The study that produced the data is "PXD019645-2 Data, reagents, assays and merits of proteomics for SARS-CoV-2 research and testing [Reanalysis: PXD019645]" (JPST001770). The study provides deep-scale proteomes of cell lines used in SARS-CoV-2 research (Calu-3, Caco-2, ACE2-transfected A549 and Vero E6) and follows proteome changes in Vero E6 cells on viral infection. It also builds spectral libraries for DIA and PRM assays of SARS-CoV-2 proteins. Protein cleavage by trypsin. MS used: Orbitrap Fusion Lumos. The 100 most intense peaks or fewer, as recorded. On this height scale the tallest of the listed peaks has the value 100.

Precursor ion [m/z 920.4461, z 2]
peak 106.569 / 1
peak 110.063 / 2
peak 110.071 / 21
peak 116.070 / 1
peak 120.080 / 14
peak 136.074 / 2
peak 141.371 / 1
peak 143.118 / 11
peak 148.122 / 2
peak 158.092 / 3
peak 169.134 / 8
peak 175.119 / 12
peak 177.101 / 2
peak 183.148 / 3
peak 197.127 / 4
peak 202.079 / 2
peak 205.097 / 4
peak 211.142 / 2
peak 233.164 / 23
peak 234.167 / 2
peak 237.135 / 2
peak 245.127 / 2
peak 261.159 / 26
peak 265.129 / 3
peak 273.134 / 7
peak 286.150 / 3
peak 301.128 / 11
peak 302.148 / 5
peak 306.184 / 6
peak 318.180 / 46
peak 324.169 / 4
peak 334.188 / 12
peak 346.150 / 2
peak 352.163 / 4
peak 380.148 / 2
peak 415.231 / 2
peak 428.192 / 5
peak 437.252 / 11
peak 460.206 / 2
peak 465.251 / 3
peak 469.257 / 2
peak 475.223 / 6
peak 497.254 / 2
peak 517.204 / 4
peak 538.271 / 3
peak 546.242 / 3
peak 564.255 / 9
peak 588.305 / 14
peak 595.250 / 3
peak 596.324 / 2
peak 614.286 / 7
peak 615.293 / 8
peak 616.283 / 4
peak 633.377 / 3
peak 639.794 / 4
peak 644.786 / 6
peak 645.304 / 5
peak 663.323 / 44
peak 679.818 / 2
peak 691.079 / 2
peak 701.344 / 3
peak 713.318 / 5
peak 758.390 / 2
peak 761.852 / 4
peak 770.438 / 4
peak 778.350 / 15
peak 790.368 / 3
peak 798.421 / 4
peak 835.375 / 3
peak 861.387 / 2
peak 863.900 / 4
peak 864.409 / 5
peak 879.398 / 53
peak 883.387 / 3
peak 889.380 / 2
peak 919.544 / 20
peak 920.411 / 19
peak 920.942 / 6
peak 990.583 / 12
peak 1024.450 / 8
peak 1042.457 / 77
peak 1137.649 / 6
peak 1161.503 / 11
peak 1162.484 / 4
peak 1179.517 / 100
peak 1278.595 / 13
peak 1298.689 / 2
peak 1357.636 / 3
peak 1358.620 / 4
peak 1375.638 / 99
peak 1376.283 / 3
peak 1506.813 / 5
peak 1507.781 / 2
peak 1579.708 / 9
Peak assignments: 110.07 [imm H], 120.08 [imm F], 136.07 [imm Y], 158.09 [y1-NH3], 169.13 [internal PV-CO], 175.12 [y1], 177.10 [internal FG-CO], 197.13 [internal PV], 205.10 [internal FG], 233.16 [a2], 234.17 [a2 iso1], 237.14 [internal VH], 245.13 [internal FP], 261.16 [b2], 273.13 [internal HY-CO], 301.13 [internal HY], 302.15 [internal GFP], 318.18 [b3], 334.19 [internal PVH], 346.15 [y3-NH3], 352.16 [internal FGF], 437.25 [a4], 465.25 [b4], 517.20 [internal HYTD], 546.24 [y5-H2O], 564.26 [y5], 639.79 [y11²⁺], 663.32 [y6], 713.32 [internal PVHYTD], 761.85 [y13²⁺], 770.44 [a7], 778.35 [y7], 790.37 [y14²⁺], 798.42 [b7], 861.39 [y8-H2O], 863.90 [y15²⁺], 864.41 [y15²⁺ iso1], 879.40 [y8], 1024.45 [y9-H2O], 1042.46 [y9], 1161.50 [y10-H2O], 1162.48 [y10-NH3], 1179.52 [y10], 1278.60 [y11], 1357.64 [y12-H2O], 1358.62 [y12-NH3], 1375.64 [y12]
Match: IFGFPVHYTDVSNMGR (confidence 0.99)
Modifications: none | Calculated monoisotopic mass: 1838.8774 Da | Precursor mass error: +0.1 ppm | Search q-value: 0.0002 | Neutral mass: 1838.878 Da | Residues the ladder does not order: S12-G15